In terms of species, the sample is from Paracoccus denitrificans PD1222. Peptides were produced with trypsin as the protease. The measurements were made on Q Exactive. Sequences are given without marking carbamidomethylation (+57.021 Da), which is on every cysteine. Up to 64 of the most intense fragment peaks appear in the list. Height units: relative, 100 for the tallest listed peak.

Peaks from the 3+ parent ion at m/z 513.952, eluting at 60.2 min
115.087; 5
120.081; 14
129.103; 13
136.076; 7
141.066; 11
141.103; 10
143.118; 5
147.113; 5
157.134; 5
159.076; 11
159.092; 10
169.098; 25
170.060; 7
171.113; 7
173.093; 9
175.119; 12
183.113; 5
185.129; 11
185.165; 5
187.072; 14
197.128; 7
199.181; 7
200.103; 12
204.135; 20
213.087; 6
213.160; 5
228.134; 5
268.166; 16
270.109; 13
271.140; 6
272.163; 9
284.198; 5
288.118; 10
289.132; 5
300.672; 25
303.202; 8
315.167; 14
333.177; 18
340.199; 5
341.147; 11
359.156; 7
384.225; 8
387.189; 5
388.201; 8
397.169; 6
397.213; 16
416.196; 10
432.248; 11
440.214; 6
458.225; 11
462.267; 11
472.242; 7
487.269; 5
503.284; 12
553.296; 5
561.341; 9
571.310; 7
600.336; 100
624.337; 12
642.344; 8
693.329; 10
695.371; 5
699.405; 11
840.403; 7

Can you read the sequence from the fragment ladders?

The uncharged mass of the precursor at m/z 513.952 (3+) is 1538.834 Da.

From a start of water plus a proton (19.018), the y ions read from the C-terminal end:
y1 147.113: +128.095 = K
y2 204.135: +57.022 = G
y3 333.177: +129.042 = E
y4 432.248: +99.071 = V
y5 503.284: +71.036 = A
y6 600.336: +97.052 = P
y7 699.405: +99.069 = V
Delta mass, final y ion to intact peptide (MH+): 840.44 = a gap (residues unknown)

The b ions, taken from the N-terminus, build up from a proton (1.007):
b? 187.072: +186.065 = a gap consistent with W, or A + D, or E + G
b? 288.118: +101.046 = T
b? 359.156: +71.038 = A
b? 458.225: +99.069 = V
b? 571.310: +113.085 = L/I
b? 642.344: +71.034 = A

Given the precursor mass, the b ion at 642.344 and the y ion at 699.405 break bonds that are 199.10 apart: a gap consistent with A + Q

From these steps alone: (186.065 Da)TAVLA(199.10 Da)VPAVEGK. L stands for leucine or isoleucine, which have the same mass.

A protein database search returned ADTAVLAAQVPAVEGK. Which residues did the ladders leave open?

186.065 = AD (calculated 186.064)
199.10 = AQ (calculated 199.096)
Calculated mass 1538.830 Da; observed 1538.834 Da.

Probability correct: 99%
Peaks accounted for:
600.34 → y6
169.10 → int. PA
300.67 → y6++
204.14 → y2
333.18 → y3
268.17 → int. VPA
315.17 → y3-H2O
187.07 → b2
270.11 → b3-H2O
129.10 → y1-H2O
200.10 → int. AQ
624.34 → b7-H2O
503.28 → y5
699.41 → y7
159.08 → a2
185.13 → int. LA
341.15 → b4-H2O
432.25 → y4
458.23 → b5
288.12 → b3
141.10 → int. PA-CO
272.16 → int. TAV
173.09 → int. TA
384.23 → int. LAAQ
642.34 → b7
197.13 → int. VP
571.31 → b6
171.11 → int. AV
359.16 → b4
271.14 → int. AAQ
440.21 → b5-H2O
157.13 → int. LA-CO
185.17 → int. VL-CO
228.13 → int. QV
213.16 → int. VL
143.12 → int. AV-CO
147.11 → y1
695.37 → b8-H2O
553.30 → b6-H2O
284.20 → int. AVL
387.19 → int. DTAV